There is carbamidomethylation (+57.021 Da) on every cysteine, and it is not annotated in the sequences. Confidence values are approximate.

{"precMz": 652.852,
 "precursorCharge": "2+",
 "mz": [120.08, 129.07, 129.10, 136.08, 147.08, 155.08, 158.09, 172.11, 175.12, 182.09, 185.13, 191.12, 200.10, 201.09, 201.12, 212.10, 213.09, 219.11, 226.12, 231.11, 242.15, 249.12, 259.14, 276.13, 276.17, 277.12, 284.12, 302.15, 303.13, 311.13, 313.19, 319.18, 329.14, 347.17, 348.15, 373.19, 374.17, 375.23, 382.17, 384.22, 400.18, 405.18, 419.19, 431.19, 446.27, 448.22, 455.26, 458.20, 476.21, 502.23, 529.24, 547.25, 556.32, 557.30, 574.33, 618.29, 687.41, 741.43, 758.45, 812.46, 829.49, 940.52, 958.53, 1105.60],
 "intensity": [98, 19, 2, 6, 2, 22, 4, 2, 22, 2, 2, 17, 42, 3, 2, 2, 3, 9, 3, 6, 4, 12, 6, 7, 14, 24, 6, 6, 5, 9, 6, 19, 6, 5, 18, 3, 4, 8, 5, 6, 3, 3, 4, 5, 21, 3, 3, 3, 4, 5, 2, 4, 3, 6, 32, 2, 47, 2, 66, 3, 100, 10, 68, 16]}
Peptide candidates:
- AGAFEAALQAVTR (0.99)
PTMs: none; Molecular formula: C57H93N17O18; Explained intensity: 88%; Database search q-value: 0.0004; Order taken from the database: A1-G2
Assignments:
| m/z | ion |
|---|---|
| 175.12 | y1+ |
| 276.17 | y2+ |
| 375.23 | y3+ |
| 446.27 | y4+ |
| 574.33 | y5+ |
| 687.41 | y6+ |
| 758.45 | y7+ |
| 829.49 | y8+ |
| 958.53 | y9+ |
| 1105.60 | y10+ |
| 129.07 | b2+ |
| 200.10 | b3+ |
| 347.17 | b4+ |
| 476.21 | b5+ |
| 547.25 | b6+ |
| 618.29 | b7+ |
| 158.09 | y1-NH3+ |
| 259.14 | y2-NH3+ |
| 556.32 | y5-H2O+ |
| 557.30 | y5-NH3+ |
| 741.43 | y7-NH3+ |
| 812.46 | y8-NH3+ |
| 940.52 | y9-H2O+ |
| 182.09 | b3-H2O+ |
| 458.20 | b5-H2O+ |
| 529.24 | b6-H2O+ |
| 172.11 | a3+ |
| 319.18 | a4+ |
| 448.22 | a5+ |
| 185.13 | int AL |
| 191.12 | int AF-CO |
| 201.09 | int EA |
| 201.12 | int VT |
| 219.11 | int AF |
| 242.15 | int LQ |
| 249.12 | int FE-CO |
| 276.13 | int GAF |
| 277.12 | int FE |
| 313.19 | int ALQ |
| 348.15 | int AFE |
| 384.22 | int AALQ |
| 405.18 | int GAFE |
| 419.19 | int AFEA |
| 120.08 | imm(F) |

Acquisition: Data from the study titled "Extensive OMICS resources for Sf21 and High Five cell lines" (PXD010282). Species listed for the study: Spodoptera frugiperda and Trichoplusia ni. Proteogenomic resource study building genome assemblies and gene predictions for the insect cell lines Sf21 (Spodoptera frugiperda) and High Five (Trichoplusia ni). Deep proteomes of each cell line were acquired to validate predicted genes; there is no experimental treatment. The sample: strain: Sf21; material: cells; extract: tryptic peptides, high pH reversed-phase prefractionated; method: MaxQuant Andromeda peak list, HCD FTMS. Digest: trypsin. Where isotope peaks gave a fragment's charge, it was converted to its singly charged m/z.